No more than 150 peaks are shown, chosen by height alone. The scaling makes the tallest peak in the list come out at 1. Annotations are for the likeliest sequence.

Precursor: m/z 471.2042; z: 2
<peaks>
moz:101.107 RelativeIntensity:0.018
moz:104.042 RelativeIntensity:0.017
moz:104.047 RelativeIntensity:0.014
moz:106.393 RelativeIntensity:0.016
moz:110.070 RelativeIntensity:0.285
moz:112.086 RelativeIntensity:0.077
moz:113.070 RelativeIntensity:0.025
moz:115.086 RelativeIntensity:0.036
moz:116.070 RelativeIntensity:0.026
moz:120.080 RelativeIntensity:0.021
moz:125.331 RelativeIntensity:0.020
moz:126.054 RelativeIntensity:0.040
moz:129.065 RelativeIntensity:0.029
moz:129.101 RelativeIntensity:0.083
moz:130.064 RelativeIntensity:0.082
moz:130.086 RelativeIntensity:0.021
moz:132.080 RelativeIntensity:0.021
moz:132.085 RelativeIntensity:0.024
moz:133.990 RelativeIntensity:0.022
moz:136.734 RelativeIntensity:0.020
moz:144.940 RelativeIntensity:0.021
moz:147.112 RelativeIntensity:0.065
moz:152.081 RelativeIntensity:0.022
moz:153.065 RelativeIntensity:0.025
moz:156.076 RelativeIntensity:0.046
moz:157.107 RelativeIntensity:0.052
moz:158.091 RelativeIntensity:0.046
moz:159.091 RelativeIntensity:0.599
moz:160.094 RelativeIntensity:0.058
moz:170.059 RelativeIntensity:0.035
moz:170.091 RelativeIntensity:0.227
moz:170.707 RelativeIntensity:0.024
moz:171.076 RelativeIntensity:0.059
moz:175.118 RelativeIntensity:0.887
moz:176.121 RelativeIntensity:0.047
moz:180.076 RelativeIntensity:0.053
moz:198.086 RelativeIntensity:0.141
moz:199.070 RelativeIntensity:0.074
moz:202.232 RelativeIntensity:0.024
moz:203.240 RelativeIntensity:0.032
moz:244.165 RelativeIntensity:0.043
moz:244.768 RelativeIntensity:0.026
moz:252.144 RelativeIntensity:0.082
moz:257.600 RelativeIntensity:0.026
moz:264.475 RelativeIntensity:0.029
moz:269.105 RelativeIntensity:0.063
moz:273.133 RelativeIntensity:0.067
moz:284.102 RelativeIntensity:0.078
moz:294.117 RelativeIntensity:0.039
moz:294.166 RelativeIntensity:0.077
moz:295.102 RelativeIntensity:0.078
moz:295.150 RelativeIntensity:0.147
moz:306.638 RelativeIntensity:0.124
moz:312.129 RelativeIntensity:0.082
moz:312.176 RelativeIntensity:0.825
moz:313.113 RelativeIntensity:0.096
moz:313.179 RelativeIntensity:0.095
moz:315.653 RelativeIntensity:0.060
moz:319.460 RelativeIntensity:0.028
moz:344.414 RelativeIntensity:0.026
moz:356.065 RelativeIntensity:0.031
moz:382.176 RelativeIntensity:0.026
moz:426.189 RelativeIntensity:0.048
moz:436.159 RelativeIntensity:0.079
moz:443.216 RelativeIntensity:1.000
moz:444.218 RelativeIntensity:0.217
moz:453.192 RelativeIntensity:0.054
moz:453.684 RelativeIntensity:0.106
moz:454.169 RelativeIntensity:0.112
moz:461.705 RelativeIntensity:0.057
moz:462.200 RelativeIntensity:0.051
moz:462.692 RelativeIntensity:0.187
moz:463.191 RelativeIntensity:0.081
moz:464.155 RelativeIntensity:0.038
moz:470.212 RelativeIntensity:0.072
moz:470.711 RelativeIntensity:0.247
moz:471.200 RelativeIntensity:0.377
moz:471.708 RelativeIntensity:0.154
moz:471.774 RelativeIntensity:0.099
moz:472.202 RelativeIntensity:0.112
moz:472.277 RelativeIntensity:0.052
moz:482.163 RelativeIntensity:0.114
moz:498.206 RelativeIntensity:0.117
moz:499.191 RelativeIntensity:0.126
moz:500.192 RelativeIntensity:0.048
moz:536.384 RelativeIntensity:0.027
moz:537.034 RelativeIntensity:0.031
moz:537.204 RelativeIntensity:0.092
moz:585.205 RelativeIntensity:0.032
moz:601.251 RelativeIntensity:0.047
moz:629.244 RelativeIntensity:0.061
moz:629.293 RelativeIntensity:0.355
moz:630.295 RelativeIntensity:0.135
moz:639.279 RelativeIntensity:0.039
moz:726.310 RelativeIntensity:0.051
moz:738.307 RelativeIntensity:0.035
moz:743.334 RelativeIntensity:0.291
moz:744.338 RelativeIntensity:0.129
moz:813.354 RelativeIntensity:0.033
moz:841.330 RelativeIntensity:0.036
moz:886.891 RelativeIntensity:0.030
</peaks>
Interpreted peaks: 110.07: imm. H, 112.09: imm. R-17, 157.11: y1-18, 158.09: y1-17, 159.09: imm. W, 160.09: imm. W+i, 171.08: a2, 175.12: y1, 176.12: y1+i, 199.07: b2, 269.11: int. MH, 294.17: y2-18, 295.10: b3-18, 295.15: y2-17, 306.64: y4-17(2+), 312.18: y2, 313.11: b3, 313.18: y2+i, 426.19: y3-17, 443.22: y3, 444.22: y3+i, 462.20: parent-18(2+), 462.69: parent-17(2+), 463.19: parent-17(2+)+i, 471.20: parent(2+), 482.16: b4-17, 499.19: b4, 500.19: b4+i, 629.29: y4, 630.30: y4+i, 726.31: y5-17, 743.33: y5, 744.34: y5+i
Likeliest peptide: [Gln->pyro-Glu]-QSNWMHR (near certain, 99%)
Monoisotopic mass: 940.3974 Da; Error: -3.7 ppm; Backbone bonds with an ion: 5 of 6; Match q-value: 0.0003; Taxon: Flavobacterium johnsoniae; Order not fixed by the main ion series: Q1-S2

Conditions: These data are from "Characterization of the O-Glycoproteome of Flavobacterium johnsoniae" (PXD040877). The sample was taken from Flavobacterium johnsoniae UW101. The sample: strain: UW101; material: soluble fraction; extract: SDS-PAGE gel bands, trypsin digest. Digestion protease: trypsin. The instrument used was Orbitrap Fusion Lumos.